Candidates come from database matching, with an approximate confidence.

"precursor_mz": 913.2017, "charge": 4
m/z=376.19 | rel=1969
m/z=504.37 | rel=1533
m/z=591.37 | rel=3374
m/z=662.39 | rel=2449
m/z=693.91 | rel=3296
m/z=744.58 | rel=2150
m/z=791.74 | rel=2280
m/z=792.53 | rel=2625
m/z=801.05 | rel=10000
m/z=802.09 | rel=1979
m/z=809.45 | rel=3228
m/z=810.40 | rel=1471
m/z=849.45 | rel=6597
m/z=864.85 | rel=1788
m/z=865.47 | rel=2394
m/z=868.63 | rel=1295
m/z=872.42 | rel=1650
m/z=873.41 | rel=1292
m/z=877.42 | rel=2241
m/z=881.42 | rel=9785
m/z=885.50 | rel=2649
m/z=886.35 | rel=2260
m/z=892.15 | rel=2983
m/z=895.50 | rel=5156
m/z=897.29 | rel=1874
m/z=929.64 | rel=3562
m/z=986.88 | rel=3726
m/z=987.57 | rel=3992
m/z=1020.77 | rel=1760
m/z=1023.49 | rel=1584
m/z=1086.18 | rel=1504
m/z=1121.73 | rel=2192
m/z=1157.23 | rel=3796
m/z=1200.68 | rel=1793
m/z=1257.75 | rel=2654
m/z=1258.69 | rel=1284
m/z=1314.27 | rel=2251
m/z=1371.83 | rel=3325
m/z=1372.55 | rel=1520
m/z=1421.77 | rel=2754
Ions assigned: y1 +K[TMT6plex] (376.19), y2 +Q (504.37), y3 +S (591.37), y4 +A (662.39), y5 +M[Oxidation] (809.45), y7 +DV (1023.49), y16^2 (897.29), b10^2 (693.91), b11^2 +T (744.58), b12^2 +I (801.05), b13^2 +Q (864.85), b14^2 +E (929.64), b15^2 +D (986.88), b17^2 +PT (1086.18), b18^2 +A (1121.73), b19^2 +A (1157.23), b20^2 +S (1200.68), b22^2 +GG (1257.75), b23^2 +L (1314.27), b24^2 +D (1371.83), y5 M+1 (810.40)
Best candidate: [TMT6plex]-DRPSESDELQTIQEDPTAASGGLDVM[Oxidation]ASQK[TMT6plex]
Certainty: 0.99
Monoisotopic mass: 3648.7831 Da
Matched intensity: 51%
Cleavages seen: 18 of 29
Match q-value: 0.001
Protein: Myelin basic protein (Mbp, P04370)
Protein's organism: Mus musculus
Neutral mass: 3648.778 Da
Order not fixed by the main ion series: D1-Q10, P16-T17

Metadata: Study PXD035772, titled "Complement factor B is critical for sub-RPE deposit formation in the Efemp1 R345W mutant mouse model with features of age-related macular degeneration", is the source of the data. The sample material stems from Mus musculus. The enzyme used for digestion was trypsin. Acquired on Orbitrap Fusion Lumos with CID. Fragment m/z values are accurate only to about 0.5.